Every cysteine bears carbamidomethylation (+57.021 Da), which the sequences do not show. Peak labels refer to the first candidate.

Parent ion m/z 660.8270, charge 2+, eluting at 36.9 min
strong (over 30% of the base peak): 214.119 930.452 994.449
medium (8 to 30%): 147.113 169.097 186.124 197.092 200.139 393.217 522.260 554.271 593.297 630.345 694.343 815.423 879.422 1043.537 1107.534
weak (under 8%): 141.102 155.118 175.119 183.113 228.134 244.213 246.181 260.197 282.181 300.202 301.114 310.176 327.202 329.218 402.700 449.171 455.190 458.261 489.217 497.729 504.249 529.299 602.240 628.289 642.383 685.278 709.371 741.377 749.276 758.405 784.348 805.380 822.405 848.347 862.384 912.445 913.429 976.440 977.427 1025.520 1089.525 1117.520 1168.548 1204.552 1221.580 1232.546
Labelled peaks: [(147.11, "y1"), (246.18, "y2"), (393.22, "y3"), (522.26, "y4"), (593.30, "y5"), (694.34, "y6"), (822.41, "y7"), (879.42, "y8"), (994.45, "y9"), (497.73, "y9++"), (1107.53, "y10"), (554.27, "y10++"), (1221.58, "y11"), (214.12, "b2"), (327.20, "b3"), (329.22, "y3-CH4SO"), (458.26, "y4-CH4SO"), (504.25, "y4-H2O"), (529.30, "y5-CH4SO"), (630.35, "y6-CH4SO"), (758.41, "y7-CH4SO"), (805.38, "y7-NH3"), (402.70, "y7-H2O++"), (815.42, "y8-CH4SO"), (930.45, "y9-CH4SO"), (976.44, "y9-H2O"), (977.43, "y9-NH3"), (489.22, "y9-NH3++"), (1043.54, "y10-CH4SO"), (1089.53, "y10-H2O"), (1204.55, "y11-NH3"), (197.09, "b2-NH3"), (310.18, "b3-NH3"), (186.12, "a2"), (200.14, "internal NI-CO"), (228.13, "internal NI"), (301.11, "internal N[Deamidated]GQ"), (449.17, "internal TAEM[Oxidation]")]
Best hit: VNIN[Deamidated]GQTAEM[Oxidation]VK
Chance of being right: 0.99
Also possible: none
Modified residues: deamidation on N4 and oxidation on M10 | Chemical formula: C54H93N15O21S | Monoisotopic mass: 1319.6391 Da | Mass error: +0.2 ppm | Matched intensity: 85% | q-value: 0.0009 | From protein: Dynamin-like protein (EHI_052740, C4M3R5) | Residues whose order the peaks leave open: none

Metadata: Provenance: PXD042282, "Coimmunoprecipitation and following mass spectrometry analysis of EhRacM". organism=Entamoeba histolytica HM-1:IMSS. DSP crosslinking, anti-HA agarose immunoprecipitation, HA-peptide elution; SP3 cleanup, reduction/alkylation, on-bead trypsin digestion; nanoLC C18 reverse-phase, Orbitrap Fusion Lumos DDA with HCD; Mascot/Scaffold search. The protease used was trypsin. Instrument: Orbitrap Fusion Lumos.